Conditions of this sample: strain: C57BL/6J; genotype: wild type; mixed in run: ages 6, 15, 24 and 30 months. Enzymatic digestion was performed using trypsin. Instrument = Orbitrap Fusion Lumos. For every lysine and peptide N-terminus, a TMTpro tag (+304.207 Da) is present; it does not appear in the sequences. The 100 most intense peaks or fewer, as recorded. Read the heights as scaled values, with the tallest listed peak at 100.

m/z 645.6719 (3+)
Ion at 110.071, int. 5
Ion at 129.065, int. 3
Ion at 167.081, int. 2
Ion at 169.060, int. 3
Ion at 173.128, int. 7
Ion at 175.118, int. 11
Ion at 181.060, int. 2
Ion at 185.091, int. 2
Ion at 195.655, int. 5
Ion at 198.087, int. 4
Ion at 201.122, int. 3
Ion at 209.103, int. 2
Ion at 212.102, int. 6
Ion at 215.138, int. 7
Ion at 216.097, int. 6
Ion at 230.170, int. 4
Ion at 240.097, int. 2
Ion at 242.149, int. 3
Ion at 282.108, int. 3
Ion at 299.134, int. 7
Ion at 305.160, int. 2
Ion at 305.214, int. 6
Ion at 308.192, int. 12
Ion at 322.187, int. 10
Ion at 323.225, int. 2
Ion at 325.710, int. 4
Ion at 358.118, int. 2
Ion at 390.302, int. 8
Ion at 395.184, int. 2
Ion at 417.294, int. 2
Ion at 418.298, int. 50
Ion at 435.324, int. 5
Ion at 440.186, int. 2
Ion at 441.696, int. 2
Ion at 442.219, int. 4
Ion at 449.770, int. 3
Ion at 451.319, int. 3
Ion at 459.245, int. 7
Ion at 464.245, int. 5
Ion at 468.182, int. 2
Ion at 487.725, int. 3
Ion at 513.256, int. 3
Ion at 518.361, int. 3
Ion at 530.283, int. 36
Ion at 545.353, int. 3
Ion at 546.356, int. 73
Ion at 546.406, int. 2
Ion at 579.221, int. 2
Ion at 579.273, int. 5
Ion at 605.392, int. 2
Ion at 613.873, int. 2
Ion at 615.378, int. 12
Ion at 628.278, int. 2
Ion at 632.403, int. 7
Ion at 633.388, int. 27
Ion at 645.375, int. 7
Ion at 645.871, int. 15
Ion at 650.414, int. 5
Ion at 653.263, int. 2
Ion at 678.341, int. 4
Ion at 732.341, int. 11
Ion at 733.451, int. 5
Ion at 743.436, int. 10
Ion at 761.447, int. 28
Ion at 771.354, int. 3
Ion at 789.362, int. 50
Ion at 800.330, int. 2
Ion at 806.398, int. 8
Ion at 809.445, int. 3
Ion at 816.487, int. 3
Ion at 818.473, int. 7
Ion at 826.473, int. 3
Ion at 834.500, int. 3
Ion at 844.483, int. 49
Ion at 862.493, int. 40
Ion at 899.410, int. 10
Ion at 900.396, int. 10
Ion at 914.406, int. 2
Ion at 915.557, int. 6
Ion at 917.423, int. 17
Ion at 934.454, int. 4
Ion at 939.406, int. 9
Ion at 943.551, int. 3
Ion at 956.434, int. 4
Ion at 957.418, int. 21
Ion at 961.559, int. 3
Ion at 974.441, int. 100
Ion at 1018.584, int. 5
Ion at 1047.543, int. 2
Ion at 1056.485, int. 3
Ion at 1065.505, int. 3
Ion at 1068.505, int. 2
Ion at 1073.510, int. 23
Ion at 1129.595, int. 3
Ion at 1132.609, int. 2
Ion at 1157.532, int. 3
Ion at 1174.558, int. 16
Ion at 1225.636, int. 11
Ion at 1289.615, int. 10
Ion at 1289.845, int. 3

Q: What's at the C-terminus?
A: Arginine (R)

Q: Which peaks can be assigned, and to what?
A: 110.071 immonium H, 173.128 int TV-CO, 175.118 y1, 198.087 int QS-H2O, 201.122 int TV, 209.103 int AH, 216.097 int QS, 305.160 y2-NH3, 305.214 whole tag, 322.187 y2, 390.302 a1, 395.184 y7^2, 418.298 b1, 442.219 y3-NH3, 459.245 y3, 487.725 y9^2, 513.256 y4-NH3, 518.361 a2, 530.283 y4, 546.356 b2, 579.273 y11-NH3^2, 605.392 a3, 615.378 b3-H2O, 628.278 y5-NH3, 633.388 b3, 732.341 y6, 733.451 a4, 743.436 b4-H2O, 761.447 b4, 771.354 y7-H2O, 789.362 y7, 834.500 a5, 844.483 b5-H2O, 862.493 b5, 899.410 y8-H2O, 900.396 y8-NH3, 917.423 y8, 943.551 b6-H2O, 956.434 y9-H2O, 957.418 y9-NH3, 961.559 b6, 974.441 y9, 1018.584 b7, 1056.485 y10-NH3, 1073.510 y10, 1157.532 y11-NH3, 1174.558 y11

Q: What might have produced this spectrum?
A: IQSQTVGQGSDAHFR, probability 99%

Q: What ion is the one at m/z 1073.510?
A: The peak at m/z 1073.510 comes from y10, that is, the last 10 residues (VGQGSDAHFR), charge 1+.

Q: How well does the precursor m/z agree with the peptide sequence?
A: Calculation gives m/z 645.6716, hence an error of +0.4 ppm.